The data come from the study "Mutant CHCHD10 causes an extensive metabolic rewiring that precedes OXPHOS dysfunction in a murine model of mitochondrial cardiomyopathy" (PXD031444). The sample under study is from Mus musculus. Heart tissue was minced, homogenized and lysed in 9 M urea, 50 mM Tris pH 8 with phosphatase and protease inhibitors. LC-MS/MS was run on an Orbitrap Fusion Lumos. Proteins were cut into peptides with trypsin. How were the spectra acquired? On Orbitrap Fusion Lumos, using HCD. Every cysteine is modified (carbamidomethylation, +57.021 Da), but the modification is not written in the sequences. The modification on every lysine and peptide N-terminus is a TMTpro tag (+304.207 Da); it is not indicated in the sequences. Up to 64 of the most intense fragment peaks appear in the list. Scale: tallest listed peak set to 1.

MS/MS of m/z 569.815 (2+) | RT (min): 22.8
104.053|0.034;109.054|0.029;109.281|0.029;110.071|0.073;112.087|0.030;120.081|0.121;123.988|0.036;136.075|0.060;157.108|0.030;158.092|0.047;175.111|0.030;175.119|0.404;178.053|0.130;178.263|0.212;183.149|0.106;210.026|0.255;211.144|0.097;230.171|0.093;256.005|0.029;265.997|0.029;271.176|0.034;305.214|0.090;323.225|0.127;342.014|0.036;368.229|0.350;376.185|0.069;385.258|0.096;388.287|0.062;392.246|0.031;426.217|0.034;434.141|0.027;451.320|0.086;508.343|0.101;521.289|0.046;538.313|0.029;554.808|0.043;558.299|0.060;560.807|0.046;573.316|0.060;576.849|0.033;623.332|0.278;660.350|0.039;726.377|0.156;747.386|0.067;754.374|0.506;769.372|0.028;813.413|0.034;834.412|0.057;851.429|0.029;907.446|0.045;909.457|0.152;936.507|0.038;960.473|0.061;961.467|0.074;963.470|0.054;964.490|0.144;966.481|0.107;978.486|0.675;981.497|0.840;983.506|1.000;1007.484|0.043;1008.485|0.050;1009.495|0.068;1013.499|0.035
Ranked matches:
#1 SSSGMPIR (prob. 99%)
PTMs: only the fixed ones
Formula: C41[13C]7H84N12[15N]2O15S
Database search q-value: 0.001
Species: Mus musculus
Neutral mass: 1137.615 Da
Annotation:
104.053,M immonium
112.087,R-NH3 immonium
157.108,y(1)-H2O
158.092,y(1)-NH3
175.119,y(1)
271.176,y(2)-NH3
305.214,cleaved tag
368.229,y(3)-NH3
385.258,y(3)
392.246,b(1)
538.313,a(3)
560.807,parent-H2O^2
573.316,y(5)
623.332,b(4)
660.350,y(6)
726.377,a(5)
747.386,y(7)
754.374,b(5)
851.429,b(6)